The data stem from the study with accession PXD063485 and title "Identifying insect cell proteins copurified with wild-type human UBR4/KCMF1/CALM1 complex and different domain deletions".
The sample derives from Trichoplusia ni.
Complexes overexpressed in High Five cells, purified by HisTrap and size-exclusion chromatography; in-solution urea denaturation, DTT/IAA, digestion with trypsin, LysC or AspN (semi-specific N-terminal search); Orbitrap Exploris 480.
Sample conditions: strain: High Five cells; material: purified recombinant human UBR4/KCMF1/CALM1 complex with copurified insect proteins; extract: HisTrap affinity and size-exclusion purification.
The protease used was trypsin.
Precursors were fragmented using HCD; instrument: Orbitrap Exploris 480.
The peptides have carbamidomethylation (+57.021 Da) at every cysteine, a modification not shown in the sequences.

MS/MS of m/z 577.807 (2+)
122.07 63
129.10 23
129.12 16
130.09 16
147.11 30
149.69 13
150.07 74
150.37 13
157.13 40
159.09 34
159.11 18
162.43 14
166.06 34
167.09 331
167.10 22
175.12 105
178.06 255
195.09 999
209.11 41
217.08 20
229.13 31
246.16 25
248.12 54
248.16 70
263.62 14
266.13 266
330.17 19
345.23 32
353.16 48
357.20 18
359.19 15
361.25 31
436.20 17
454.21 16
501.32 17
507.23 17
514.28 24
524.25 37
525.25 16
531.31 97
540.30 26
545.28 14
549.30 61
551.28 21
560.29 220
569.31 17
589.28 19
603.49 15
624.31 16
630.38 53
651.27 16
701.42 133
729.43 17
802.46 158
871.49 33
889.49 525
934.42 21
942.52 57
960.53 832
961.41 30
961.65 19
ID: GHASTAVWVAR, high
Mods: none
Elemental formula: C51H79N17O14
Bond coverage: 10 of 10
Taxon: Trichoplusia ni
Precursor neutral mass: 1153.599 Da
Order not fixed by the main ion series: none
Fragment annotation:
122.07 63 ?
129.10 23 ?
129.12 16 ?
130.09 16 ?
147.11 30 ?
149.69 13 ?
150.07 74 ?
150.37 13 ?
157.13 40 ?
159.09 34 imm(W)
159.11 18 ?
162.43 14 ?
166.06 34 ?
167.09 331 a2
167.10 22 ?
175.12 105 y1
178.06 255 ?
195.09 999 b2
209.11 41 internal-HA
217.08 20 ?
229.13 31 y2-NH3
246.16 25 y2
248.12 54 b3-H2O
248.16 70 ?
263.62 14 ?
266.13 266 b3
330.17 19 ?
345.23 32 y3
353.16 48 b4
357.20 18 internal-AVW
359.19 15 internal-STAV
361.25 31 ?
436.20 17 b5-H2O
454.21 16 b5
501.32 17 ?
507.23 17 b6-H2O
514.28 24 y4-NH3
524.25 37 ?
525.25 16 b6
531.31 97 y4
540.30 26 y10-H2O++
545.28 14 ?
549.30 61 y10++
551.28 21 ?
560.29 220 ?
569.31 17 ?
589.28 19 ?
603.49 15 ?
624.31 16 b7
630.38 53 y5
651.27 16 ?
701.42 133 y6
729.43 17 ?
802.46 158 y7
871.49 33 y8-H2O
889.49 525 y8
934.42 21 ?
942.52 57 y9-H2O
960.53 832 y9
961.41 30 ?
961.65 19 ?